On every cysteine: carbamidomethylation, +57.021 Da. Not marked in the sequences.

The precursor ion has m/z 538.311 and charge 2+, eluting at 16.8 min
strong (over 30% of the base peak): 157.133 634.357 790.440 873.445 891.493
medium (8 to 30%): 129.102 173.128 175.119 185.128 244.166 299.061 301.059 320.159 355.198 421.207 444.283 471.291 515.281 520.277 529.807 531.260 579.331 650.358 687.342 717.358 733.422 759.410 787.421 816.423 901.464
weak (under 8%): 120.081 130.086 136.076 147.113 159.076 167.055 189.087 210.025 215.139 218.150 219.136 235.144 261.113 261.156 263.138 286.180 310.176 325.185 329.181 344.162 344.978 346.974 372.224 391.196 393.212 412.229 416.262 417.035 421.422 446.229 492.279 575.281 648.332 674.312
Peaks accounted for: y1-H2O+ = 129.102, y1-NH3+ = 130.086, imm. Y = 136.076, y1+ = 147.113, a2+ = 157.133, TG internal = 159.076, b2+ = 185.128, IT internal = 215.139, VY-CO internal = 235.144, y2+ = 244.166, VY internal = 263.138, b3+ = 286.180, GVY internal = 320.159, b4-H2O+ = 325.185, y3-NH3+ = 355.198, y3+ = 372.224, YVQ internal = 391.196, TGVY internal = 421.207, y4+ = 471.291, y5+ = 634.357, y6+ = 733.422, y7+ = 790.440, y8+ = 891.493
What it could be:
- AITGVYVQPK, very high, 99%
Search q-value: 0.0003

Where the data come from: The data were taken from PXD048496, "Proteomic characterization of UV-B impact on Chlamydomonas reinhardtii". Organism of origin: Chlamydomonas reinhardtii. Conditions of this sample: material: cells, membrane-enriched pellet; treatment: control (UV-B blocked); time: 16 h; medium: High Salt Medium. Digestion of the proteins employed trypsin. Mass spectrometer: Q Exactive HF.